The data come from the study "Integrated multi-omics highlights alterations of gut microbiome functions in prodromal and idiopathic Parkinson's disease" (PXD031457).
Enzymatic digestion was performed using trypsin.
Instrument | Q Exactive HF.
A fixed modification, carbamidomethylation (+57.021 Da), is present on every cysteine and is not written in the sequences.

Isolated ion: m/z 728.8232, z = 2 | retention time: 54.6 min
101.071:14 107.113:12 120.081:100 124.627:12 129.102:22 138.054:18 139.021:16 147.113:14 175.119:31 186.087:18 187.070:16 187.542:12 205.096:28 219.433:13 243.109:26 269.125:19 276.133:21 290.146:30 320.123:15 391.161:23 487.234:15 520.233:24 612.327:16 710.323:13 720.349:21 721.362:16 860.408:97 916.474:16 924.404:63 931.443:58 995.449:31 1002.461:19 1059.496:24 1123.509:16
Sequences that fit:
#1 ADFGAAGM[Oxidation]TVTEDR (prob. 0.99)
Mods: oxidation on M8; Formula: C59H93N17O24S; Theoretical neutral mass: 1455.6300 Da; Mass error: +1.3 ppm; Bond coverage: 9 of 13; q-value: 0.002; Stretches of unproven order: A1-D2, G7-M8, T9-V10, T11-E12
Annotated peaks: Imm-F 120.081 | y1 175.119 | b2 187.070 | int. FGA 276.133 | y2 290.146 | int. DFG 320.123 | b4 391.161 | y4 520.233 | y6 720.349 | y8-CH4SO 860.408 | y8 924.404 | y9-CH4SO 931.443 | y9 995.449 | y11 1123.509